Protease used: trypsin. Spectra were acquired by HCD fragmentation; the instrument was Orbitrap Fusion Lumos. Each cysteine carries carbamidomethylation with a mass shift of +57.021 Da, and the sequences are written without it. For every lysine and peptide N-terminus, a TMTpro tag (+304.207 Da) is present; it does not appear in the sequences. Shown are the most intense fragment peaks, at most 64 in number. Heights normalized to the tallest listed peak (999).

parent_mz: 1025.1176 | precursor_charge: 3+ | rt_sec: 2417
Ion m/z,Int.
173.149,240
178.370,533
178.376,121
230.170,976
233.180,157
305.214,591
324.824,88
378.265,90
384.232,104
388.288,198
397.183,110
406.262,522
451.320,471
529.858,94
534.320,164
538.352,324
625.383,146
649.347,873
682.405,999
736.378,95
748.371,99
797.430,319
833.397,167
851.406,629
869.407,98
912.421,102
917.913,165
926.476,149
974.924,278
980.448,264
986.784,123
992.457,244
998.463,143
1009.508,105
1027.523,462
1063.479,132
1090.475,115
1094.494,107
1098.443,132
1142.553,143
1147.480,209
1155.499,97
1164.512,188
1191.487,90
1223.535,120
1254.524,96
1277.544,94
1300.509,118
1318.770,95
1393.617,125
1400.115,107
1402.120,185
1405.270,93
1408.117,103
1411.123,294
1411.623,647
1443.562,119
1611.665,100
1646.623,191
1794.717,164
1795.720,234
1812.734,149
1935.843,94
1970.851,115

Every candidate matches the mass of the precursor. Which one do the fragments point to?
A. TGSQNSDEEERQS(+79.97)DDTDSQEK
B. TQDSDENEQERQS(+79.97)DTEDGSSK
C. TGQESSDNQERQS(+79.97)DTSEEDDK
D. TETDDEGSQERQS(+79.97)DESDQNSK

B
Series b and y, matched ions: 3 for A, 16 for B, 3 for C and 3 for D.

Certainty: 99%
Marked peaks: 305.214 = whole tag; 378.265 = a1+; 406.262 = b1+; 451.320 = y1+; 534.320 = b2+; 538.352 = y2+; 625.383 = y3+; 649.347 = b3+; 682.405 = y4+; 736.378 = b4+; 748.371 = y11-H3PO4++; 797.430 = y5+; 833.397 = b5-H2O+; 851.406 = b5+; 926.476 = y6+; 974.924 = b14-H3PO4++; 980.448 = b6+; 992.457 = prec-H3PO4+++; 998.463 = y15-H3PO4++; 1009.508 = y7-H2O+; 1027.523 = y7+; 1094.494 = b7+; 1142.553 = y8+; 1147.480 = b17-H3PO4++; 1223.535 = b8+